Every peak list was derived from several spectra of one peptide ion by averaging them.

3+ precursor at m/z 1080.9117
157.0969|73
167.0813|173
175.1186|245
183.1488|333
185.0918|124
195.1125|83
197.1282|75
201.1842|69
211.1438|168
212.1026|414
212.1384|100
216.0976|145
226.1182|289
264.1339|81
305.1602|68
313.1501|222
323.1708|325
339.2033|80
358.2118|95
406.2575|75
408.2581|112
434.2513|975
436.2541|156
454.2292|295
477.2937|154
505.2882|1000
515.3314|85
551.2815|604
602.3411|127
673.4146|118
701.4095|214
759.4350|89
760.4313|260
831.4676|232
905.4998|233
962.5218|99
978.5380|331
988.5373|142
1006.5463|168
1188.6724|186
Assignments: 175.12 is y(1) +R, 515.33 is y(5), 760.43 is y(8) +GST, 831.47 is y(9) +A, 978.54 is y(10) +F, 1188.67 is y(12) +PI, 434.25 is b(1) +(+304.21)-E, 505.29 is b(2) +A, 602.34 is b(3) +P, 701.41 is b(4) +V, 905.50 is b(6) +GF, 1006.55 is b(7) +T, 988.54 is b(7)-H2O, 406.26 is a(1), 477.29 is a(2), 673.41 is a(4), 157.10 is VG internal, 167.08 is PS-H2O internal, 183.15 is PI-CO internal, 185.09 is PS internal, 195.11 is PP internal, 197.13 is PV internal, 211.14 is PI internal, 212.10 is PN internal, 216.10 is NT internal, 226.12 is PQ internal, 313.15 is PNT internal, 323.17 is PPQ internal, 339.20 is PQL internal, 358.21 is PIF internal, 436.25 is PPQL internal, 454.23 is PQLD internal, 551.28 is PPQLD internal
Possible peptides:
1. (+304.21)-EAPVGFTPPQLDPNTPSPIFAGSTGGLLR - 0.90
Calculated monoisotopic mass: 3239.7133 Da | Explained intensity: 93% | Order taken from the database: G5-F6, P8-S17, P18-I19, G22-T24, G25-L28

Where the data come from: The origin of the sample is Arabidopsis thaliana. Ions fragmented via HCD.